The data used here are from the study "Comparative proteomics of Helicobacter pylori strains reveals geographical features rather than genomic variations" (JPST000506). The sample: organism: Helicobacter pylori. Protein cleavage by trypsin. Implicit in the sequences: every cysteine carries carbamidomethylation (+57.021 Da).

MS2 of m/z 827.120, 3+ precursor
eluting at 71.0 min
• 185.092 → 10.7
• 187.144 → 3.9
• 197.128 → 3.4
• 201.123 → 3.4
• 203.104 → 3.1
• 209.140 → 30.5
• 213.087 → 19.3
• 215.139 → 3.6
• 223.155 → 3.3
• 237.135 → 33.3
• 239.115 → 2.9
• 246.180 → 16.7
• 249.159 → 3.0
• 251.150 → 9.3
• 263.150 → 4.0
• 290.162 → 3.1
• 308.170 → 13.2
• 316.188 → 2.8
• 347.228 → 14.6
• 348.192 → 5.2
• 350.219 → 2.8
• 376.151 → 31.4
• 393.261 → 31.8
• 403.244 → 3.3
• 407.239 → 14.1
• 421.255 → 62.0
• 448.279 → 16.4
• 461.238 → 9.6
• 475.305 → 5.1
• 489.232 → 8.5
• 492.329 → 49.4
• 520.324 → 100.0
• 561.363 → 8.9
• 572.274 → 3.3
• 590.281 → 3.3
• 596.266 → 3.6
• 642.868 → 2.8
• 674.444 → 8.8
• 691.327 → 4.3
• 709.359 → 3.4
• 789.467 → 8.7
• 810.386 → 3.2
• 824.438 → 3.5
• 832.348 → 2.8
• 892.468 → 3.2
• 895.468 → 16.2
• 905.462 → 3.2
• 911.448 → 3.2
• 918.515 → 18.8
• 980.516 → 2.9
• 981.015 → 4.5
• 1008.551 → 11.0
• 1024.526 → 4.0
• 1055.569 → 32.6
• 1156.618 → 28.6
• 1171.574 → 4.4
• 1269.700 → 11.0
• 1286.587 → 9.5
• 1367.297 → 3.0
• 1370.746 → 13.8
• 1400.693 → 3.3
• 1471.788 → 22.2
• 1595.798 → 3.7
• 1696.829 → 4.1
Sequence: LGLHVPDYITTLTHEDIITTVK
Assignment confidence: fairly confident
Calculated monoisotopic mass: 2478.3370 Da | Share of listed intensity explained: 88% | Cleavages seen: 15 of 21 | Protein match: Bifunctional DNA-directed RNA polymerase subunit beta-beta' (rpoBC, O25806) | Protein positions: 421-442
Identified fragments:
• 185.092 → 10.7 (int. PD-CO)
• 187.144 → 3.9 (int. IT-CO)
• 197.128 → 3.4 (int. VP)
• 201.123 → 3.4 (int. TV)
• 203.104 → 3.1 (int. TT)
• 209.140 → 30.5 (int. HV-CO)
• 213.087 → 19.3 (int. PD)
• 215.139 → 3.6 (int. IT)
• 223.155 → 3.3 (int. LH-CO)
• 237.135 → 33.3 (int. HV)
• 239.115 → 2.9 (int. TH)
• 246.180 → 16.7 (y2)
• 249.159 → 3.0 (unassigned)
• 251.150 → 9.3 (int. LH)
• 263.150 → 4.0 (unassigned)
• 290.162 → 3.1 (unassigned)
• 308.170 → 13.2 (int. GLH)
• 316.188 → 2.8 (int. ITT)
• 347.228 → 14.6 (y3)
• 348.192 → 5.2 (unassigned)
• 350.219 → 2.8 (int. LHV)
• 376.151 → 31.4 (int. PDY)
• 393.261 → 31.8 (a4)
• 403.244 → 3.3 (b4-H2O)
• 407.239 → 14.1 (int. GLHV)
• 421.255 → 62.0 (b4)
• 448.279 → 16.4 (y4)
• 461.238 → 9.6 (unassigned)
• 475.305 → 5.1 (unassigned)
• 489.232 → 8.5 (int. PDYI)
• 492.329 → 49.4 (a5)
• 520.324 → 100.0 (b5)
• 561.363 → 8.9 (y5)
• 572.274 → 3.3 (unassigned)
• 590.281 → 3.3 (int. PDYIT)
• 596.266 → 3.6 (unassigned)
• 642.868 → 2.8 (unassigned)
• 674.444 → 8.8 (y6)
• 691.327 → 4.3 (int. PDYITT)
• 709.359 → 3.4 (unassigned)
• 789.467 → 8.7 (y7)
• 810.386 → 3.2 (unassigned)
• 824.438 → 3.5 (unassigned)
• 832.348 → 2.8 (unassigned)
• 892.468 → 3.2 (unassigned)
• 895.468 → 16.2 (b8)
• 905.462 → 3.2 (unassigned)
• 911.448 → 3.2 (unassigned)
• 918.515 → 18.8 (y8)
• 980.516 → 2.9 (y17++)
• 981.015 → 4.5 (y17++ 13C)
• 1008.551 → 11.0 (b9)
• 1024.526 → 4.0 (unassigned)
• 1055.569 → 32.6 (y9)
• 1156.618 → 28.6 (y10)
• 1171.574 → 4.4 (unassigned)
• 1269.700 → 11.0 (y11)
• 1286.587 → 9.5 (unassigned)
• 1367.297 → 3.0 (unassigned)
• 1370.746 → 13.8 (y12)
• 1400.693 → 3.3 (unassigned)
• 1471.788 → 22.2 (y13)
• 1595.798 → 3.7 (unassigned)
• 1696.829 → 4.1 (unassigned)